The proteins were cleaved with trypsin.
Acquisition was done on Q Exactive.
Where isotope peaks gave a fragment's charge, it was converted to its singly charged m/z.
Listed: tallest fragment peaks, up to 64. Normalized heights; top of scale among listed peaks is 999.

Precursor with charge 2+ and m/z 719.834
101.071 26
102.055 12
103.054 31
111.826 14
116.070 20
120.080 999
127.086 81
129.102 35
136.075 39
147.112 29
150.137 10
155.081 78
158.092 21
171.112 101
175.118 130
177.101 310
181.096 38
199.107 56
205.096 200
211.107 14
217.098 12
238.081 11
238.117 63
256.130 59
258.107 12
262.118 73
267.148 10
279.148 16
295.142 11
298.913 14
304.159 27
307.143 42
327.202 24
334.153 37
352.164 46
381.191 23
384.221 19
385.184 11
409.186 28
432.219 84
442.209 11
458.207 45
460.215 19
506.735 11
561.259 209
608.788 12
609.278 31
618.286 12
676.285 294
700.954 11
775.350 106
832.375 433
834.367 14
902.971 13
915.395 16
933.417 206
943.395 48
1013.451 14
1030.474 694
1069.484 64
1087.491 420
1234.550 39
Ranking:
#1 GFFGPTGVDEQER, 99%
PTMs: none
Formula: C63H91N17O22
Monoisotopic mass: 1437.6525 Da
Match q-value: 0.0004
Precursor neutral mass: 1437.653 Da
Fragment annotation: {"120.080": "imm(F)", "1030.474": "y9", "832.375": "y7", "1087.491": "y10", "177.101": "a2", "676.285": "y5", "561.259": "y4", "933.417": "y8", "205.096": "b2", "175.118": "y1", "775.350": "y6", "171.112": "int PT-28", "432.219": "y3", "127.086": "int GP-28", "155.081": "int GP", "1069.484": "y10-18", "238.117": "int GPT-18", "256.130": "int GPT", "199.107": "int PT", "352.164": "b3", "458.207": "y8-18^2+", "1234.550": "y11", "181.096": "int PT-18", "334.153": "b3-18", "609.278": "y11-17^2+", "409.186": "b4", "304.159": "y2", "101.071": "imm(Q)", "381.191": "a4", "158.092": "y1-17", "915.395": "y8-18", "1013.451": "y9-17", "258.107": "int EQ", "608.788": "y11-18^2+", "102.055": "imm(E)", "506.735": "y9-18^2+", "295.142": "int FF", "267.148": "int FF-28"}